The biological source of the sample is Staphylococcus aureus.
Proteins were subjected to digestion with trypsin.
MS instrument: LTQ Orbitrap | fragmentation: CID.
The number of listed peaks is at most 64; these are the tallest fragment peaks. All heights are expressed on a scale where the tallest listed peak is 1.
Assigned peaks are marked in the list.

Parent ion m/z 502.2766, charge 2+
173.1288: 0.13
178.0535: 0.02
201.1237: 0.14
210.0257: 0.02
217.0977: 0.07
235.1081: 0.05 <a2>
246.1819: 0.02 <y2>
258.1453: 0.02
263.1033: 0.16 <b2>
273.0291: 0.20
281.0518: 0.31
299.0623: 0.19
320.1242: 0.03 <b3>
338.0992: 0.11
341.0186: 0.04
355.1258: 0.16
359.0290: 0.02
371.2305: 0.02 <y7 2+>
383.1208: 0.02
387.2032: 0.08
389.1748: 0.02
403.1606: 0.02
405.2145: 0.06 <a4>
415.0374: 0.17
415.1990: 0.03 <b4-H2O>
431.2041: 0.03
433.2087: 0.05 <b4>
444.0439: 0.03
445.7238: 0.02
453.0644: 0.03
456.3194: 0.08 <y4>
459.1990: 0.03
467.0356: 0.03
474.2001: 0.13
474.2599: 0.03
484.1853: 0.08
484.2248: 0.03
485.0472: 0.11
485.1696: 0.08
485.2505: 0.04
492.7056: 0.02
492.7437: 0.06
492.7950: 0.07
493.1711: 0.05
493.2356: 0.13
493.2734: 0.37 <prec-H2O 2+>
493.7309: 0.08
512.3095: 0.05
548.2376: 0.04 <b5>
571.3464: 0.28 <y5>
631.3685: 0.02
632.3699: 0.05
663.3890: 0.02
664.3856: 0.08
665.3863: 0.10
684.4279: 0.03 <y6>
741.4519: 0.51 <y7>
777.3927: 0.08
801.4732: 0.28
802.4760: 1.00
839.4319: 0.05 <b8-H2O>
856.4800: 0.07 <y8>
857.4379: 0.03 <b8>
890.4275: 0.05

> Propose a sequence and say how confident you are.
FDGIDPLVK
Match probability: 99%